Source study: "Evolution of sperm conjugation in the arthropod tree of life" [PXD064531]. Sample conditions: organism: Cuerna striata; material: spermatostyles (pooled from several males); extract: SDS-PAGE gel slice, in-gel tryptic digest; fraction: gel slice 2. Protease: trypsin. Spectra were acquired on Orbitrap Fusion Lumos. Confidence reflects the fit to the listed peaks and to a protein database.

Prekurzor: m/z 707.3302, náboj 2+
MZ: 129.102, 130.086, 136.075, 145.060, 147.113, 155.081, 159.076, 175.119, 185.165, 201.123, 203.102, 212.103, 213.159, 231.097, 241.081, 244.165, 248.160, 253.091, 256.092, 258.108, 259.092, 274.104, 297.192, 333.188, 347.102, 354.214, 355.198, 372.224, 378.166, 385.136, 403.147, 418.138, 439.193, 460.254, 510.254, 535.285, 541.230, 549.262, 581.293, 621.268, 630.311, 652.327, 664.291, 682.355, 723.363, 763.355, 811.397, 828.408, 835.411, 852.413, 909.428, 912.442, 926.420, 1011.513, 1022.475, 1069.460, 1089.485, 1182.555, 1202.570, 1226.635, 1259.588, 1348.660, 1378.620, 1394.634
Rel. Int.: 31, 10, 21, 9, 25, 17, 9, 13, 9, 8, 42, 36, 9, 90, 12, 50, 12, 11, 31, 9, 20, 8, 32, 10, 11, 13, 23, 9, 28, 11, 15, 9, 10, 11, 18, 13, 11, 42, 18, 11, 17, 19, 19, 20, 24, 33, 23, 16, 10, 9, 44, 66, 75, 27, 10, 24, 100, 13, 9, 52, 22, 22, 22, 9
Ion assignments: y7+ = 912.442, y2+ = 244.165, y1-H2O+ = 129.102, b3-H2O+ = 256.092, int(TEF) = 378.166, y8+ = 1011.513, y1+ = 147.113, y3-NH3+ = 355.198, y6+ = 811.397, imm(Y) = 136.075, y5+ = 682.355, b4+ = 403.147, y3-H2O+ = 354.214, y4+ = 535.285, b4-H2O+ = 385.136, int(TEFY) = 541.230, y1-NH3+ = 130.086, int(FYQ) = 439.193, b2+ = 145.060, y3+ = 372.224, b3+ = 274.104
Proposed sequence: GSEEVTEFYQPK
Certainty: very strong, 99%
Modifications: none
Molecular formula: C63H92N14O23
Calculated mass: 1412.6460 Da
Precursor error: -0.1 ppm
Source protein: DM10 domain-containing protein (g.18644, A0A1B6FPJ2)
Precursor neutral mass: 1412.646 Da
Order not shown by the fragments: G1-S2